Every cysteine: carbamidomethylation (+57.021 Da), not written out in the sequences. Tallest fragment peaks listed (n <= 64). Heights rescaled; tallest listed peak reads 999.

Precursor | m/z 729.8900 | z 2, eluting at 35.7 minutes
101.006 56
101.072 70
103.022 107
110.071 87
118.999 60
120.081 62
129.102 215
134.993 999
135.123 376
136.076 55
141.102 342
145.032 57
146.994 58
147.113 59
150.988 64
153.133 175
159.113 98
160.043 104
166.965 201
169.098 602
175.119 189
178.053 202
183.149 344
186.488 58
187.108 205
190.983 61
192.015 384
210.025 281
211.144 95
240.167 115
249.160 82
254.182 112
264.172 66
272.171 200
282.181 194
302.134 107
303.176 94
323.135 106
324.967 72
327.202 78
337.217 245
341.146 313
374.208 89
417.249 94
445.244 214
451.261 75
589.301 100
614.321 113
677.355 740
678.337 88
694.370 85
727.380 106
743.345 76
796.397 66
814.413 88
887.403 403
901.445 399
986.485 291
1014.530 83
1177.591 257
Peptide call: APIYISHPENPSK[Label:13C(6)]
Confidence: very high, 99%
Also possible: none in contention
Elemental formula: C60[13C]6H101N17O20; Monoisotopic mass: 1457.7610 Da; Mass error: +3.0 ppm; Matched intensity: 46%; Bond coverage: 11 of 12
Interpreted peaks:
110.071	imm(H)
135.123	y1-H2O
136.076	imm(Y)
141.102	a2
153.133	y1
169.098	b2
240.167	y2
264.172	b3-H2O
282.181	b3
323.135	internal PEN-H2O
337.217	y3
341.146	internal PEN
374.208	internal PIY
417.249	a4
445.244	b4
451.261	y4
589.301	y10++
677.355	y6
694.370	y12++
796.397	y7-H2O
814.413	y7
901.445	y8
1014.530	y9
1177.591	y10

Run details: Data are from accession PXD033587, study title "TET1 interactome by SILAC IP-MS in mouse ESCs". Sample species: Mus musculus. Conditions of this sample: material: embryonic stem cells; silac mix: Tet1 FLAG IP (light) vs empty vector IP (heavy). The sample was digested using trypsin. The instrument was LTQ Orbitrap Velos, and the fragmentation method was HCD.